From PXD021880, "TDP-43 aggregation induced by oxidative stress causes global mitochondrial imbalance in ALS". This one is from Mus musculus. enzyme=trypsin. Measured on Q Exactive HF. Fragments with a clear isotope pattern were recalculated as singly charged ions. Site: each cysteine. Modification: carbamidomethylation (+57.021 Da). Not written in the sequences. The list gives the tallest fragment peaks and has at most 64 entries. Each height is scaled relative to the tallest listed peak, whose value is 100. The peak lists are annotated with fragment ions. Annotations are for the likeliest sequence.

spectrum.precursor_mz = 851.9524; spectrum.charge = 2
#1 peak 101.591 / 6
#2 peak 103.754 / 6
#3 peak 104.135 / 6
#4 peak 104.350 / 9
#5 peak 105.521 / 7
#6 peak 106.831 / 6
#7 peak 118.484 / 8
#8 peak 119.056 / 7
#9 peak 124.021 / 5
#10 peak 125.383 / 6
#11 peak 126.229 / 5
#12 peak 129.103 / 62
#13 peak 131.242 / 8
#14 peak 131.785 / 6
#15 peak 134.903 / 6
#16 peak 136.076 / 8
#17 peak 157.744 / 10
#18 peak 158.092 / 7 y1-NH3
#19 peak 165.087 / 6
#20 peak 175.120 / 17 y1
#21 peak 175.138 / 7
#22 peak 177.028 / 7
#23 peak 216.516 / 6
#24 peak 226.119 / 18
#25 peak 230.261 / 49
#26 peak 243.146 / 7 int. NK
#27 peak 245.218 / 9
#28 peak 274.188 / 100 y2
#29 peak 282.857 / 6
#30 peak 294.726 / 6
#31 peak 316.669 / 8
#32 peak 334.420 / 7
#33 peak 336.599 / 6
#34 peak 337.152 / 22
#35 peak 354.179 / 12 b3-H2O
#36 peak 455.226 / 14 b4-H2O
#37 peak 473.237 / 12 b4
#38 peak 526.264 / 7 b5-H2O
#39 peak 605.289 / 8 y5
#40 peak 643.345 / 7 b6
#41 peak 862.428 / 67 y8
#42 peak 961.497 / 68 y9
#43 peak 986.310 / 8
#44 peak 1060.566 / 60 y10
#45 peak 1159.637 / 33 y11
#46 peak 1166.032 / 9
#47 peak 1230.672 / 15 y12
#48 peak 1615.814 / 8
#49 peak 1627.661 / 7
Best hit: ENKTAVVVGTVTDDVR (99%)
Modified residues: none; Precursor mass error: +0.3 ppm; Matched intensity: 55%; Bond coverage: 8 of 15; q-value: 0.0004; From protein: Large ribosomal subunit protein eL18 (Rpl18, P35980)